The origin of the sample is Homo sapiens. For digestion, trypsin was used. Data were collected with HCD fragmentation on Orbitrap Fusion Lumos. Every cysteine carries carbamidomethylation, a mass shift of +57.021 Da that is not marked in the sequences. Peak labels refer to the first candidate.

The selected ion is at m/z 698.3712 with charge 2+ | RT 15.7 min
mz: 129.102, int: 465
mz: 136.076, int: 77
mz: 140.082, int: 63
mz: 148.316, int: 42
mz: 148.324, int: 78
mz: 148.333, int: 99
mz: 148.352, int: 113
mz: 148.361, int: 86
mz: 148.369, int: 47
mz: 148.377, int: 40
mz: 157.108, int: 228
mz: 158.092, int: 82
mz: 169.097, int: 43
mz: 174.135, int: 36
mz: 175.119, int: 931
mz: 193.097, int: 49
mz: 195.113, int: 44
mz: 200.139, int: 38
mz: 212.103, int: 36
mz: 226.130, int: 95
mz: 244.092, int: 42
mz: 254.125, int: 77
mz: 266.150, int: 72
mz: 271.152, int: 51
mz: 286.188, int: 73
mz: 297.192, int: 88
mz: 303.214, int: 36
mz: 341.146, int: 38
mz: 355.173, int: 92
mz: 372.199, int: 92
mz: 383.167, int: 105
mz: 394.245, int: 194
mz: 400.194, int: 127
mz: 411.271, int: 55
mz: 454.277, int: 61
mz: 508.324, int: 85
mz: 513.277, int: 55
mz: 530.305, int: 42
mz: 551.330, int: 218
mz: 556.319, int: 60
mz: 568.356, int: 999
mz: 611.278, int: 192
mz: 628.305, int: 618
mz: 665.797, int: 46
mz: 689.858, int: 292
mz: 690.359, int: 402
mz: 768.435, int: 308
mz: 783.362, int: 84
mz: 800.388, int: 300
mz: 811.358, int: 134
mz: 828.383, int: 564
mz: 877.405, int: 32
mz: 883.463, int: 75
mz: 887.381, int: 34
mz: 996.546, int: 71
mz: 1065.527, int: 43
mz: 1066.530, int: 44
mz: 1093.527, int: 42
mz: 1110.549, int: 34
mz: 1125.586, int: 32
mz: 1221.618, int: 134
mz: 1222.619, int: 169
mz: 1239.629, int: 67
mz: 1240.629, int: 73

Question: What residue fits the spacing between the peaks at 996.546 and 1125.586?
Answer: Peak-to-peak difference 129.040; matches glutamate (E), residue mass 129.043.

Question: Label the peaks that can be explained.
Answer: 175.119 = y1 | 303.214 = y2 | 568.356 = y5 | 768.435 = y7 | 883.463 = y8 | 996.546 = y9 | 1125.586 = y10 | 1239.629 = y11 | 271.152 = b2 | 400.194 = b3 | 513.277 = b4 | 628.305 = b5 | 828.383 = b7 | 1093.527 = b10 | 1221.618 = b11 | 157.108 = y1-H2O | 158.092 = y1-NH3 | 286.188 = y2-NH3 | 454.277 = y4-NH3 | 551.330 = y5-NH3 | 254.125 = b2-NH3 | 383.167 = b3-NH3 | 611.278 = b5-NH3 | 811.358 = b7-NH3 | 372.199 = a3 | 800.388 = a7 | 1065.527 = a10 | 689.858 = parent-NH3^2+ | 169.097 = int(PA) | 195.113 = int(PP) | 200.139 = int(AK) | 244.092 = int(NE) | 266.150 = int(PPA) | 297.192 = int(PAK) | 394.245 = int(PPAK) | 690.359 = parent-NH3^2+ isotope | 1066.530 = a10 isotope | 1222.619 = b11 isotope | 1240.629 = y11 isotope

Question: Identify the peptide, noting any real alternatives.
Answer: RNEIDAEPPAKR, near certain, 99%

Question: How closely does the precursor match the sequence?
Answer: The m/z should be 698.3706 in theory, so the error is +0.9 ppm.

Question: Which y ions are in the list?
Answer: y1, y2, y5, y7, y8, y9, y10 and y11.

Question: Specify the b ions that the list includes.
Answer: b2, b3, b4, b5, b7, b10 and b11.